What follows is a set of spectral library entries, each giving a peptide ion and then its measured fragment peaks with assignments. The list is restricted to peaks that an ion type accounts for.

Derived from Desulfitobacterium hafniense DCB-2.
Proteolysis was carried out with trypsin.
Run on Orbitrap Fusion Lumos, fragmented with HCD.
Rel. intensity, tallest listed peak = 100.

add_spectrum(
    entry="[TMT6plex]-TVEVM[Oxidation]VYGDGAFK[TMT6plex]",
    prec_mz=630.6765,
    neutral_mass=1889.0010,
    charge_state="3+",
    masses=[102.0552, 120.0811, 136.0760, 173.0560, 219.1167, 221.0926, 230.0777, 230.1708, 247.1114, 301.1153, 331.2191, 336.1199, 376.2773, 393.1418, 402.2929, 403.2216, 430.2879, 523.3463, 531.3361, 559.3311, 577.3570, 594.3833, 640.3893, 651.4050, 658.3997, 741.4369, 766.4314, 787.4253, 805.4357, 823.4537, 840.5059, 876.5084, 904.5041, 986.5173, 1067.5743, 1085.5863],
    heights=[2, 8, 52, 4, 4, 3, 4, 31, 4, 2, 9, 4, 44, 2, 4, 15, 16, 55, 8, 78, 5, 13, 8, 36, 100, 29, 12, 2, 74, 37, 8, 4, 21, 12, 2, 2],
    annotation=["imm E", "imm F", "imm Y", "internal GD", "internal VM[Oxidation]-CO", "internal YG", "internal GDG", "cleaved tag", "internal VM[Oxidation]", "internal GDGA", "b1", "internal YGD", "y1", "internal YGDG", "a2", "y6-H2O++", "b2", "y2", "a3", "b3", "y3-NH3", "y3", "b4-H2O", "y4", "b4", "b5-CH4SO", "y5", "b5-H2O", "b5", "y6", "b6-CH4SO", "a6", "b6", "y7", "b7", "y8"]
)
Assignment confidence: secure, 99%